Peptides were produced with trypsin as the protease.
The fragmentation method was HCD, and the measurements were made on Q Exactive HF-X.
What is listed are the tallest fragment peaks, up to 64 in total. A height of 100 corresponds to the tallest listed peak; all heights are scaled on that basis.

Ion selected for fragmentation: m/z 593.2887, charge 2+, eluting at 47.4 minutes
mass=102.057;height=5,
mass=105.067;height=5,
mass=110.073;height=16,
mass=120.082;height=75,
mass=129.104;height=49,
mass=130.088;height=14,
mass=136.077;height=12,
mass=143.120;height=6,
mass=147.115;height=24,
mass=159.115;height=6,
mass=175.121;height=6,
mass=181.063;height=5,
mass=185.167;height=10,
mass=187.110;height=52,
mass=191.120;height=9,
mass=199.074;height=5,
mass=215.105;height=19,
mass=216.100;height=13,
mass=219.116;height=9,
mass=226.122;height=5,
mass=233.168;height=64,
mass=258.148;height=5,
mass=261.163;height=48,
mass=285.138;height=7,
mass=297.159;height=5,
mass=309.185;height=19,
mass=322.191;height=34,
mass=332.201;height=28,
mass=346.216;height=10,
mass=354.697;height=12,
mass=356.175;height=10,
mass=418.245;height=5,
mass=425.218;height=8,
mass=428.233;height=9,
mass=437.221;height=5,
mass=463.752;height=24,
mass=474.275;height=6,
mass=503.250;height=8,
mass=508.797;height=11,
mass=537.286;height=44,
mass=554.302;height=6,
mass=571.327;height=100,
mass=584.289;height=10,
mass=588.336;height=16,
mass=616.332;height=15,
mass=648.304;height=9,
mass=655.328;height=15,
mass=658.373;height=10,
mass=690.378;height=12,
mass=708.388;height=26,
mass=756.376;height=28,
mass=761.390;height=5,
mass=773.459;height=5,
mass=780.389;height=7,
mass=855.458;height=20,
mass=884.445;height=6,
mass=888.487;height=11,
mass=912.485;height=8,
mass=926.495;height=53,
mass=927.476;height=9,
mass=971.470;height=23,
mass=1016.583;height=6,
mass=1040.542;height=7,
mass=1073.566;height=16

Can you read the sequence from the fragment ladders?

The uncharged mass of the precursor at m/z 593.2887 (2+) is 1184.563 Da.

The y series goes from the C-terminus, and its starting value is water plus a proton (19.018):
y1 175.121: +156.103 = R
y2 322.191: +147.070 = F
y3 437.221: +115.030 = D
y4 584.289: +147.068 = F
y5 655.328: +71.039 = A
y6 756.376: +101.048 = T
y7 884.445: +128.069 = Q
y8 971.470: +87.025 = S
How far from the last y ion to MH+? 214.10 = possibly D + V (order not shown)

Combined: <214.10>SQTAFDFR. These steps give only the mass of each gap.

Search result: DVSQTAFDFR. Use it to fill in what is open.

Gap 214.10 -> DV (214.095)
Calculated mass 1184.546 Da; observed 1184.563 Da.

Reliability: 0.99
Peak assignments: {"F immonium": 120.082, "a2": 187.110, "y2": 322.191, "y6": 756.376, "y8": 971.470, "b2": 215.105, "y5": 655.328, "y4": 584.289, "y7": 884.445, "y1": 175.121, "y3": 437.221}